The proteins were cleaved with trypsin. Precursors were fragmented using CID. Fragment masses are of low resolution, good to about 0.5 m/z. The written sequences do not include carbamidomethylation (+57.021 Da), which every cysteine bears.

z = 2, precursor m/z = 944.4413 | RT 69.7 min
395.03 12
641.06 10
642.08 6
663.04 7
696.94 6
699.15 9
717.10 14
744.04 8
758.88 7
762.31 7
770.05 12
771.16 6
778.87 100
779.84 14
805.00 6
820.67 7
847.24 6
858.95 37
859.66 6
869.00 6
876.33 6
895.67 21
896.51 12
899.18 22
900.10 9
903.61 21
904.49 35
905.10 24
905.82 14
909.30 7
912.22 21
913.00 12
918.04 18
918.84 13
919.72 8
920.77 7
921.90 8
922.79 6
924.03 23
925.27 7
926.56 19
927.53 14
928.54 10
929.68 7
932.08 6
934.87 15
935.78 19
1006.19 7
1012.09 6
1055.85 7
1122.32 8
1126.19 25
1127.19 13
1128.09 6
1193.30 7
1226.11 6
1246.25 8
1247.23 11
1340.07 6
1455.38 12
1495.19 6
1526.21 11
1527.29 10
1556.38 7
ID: M[Oxidation]TLADDVNLEEFVM[Oxidation]TK, probability 0.60; or MTLSDDVNLEEFVM[Oxidation]TK, probability 0.40
Another sequence also explains some of the peaks.
Measured neutral mass: 1886.868 Da
Annotated peaks, assuming the first:
y3+ 395.03
y5+ 641.06
b6+ 663.04
b7-H2O+ 744.04
b7+ 762.31
y6+ 770.05
y6+ M+1 771.16
b8+ 876.33
y7+ 899.18
y7+ M+1 900.10
y8+ 1012.09
y9+ 1126.19
y9+ M+1 1127.19
b11+ 1247.23
y12+ 1455.38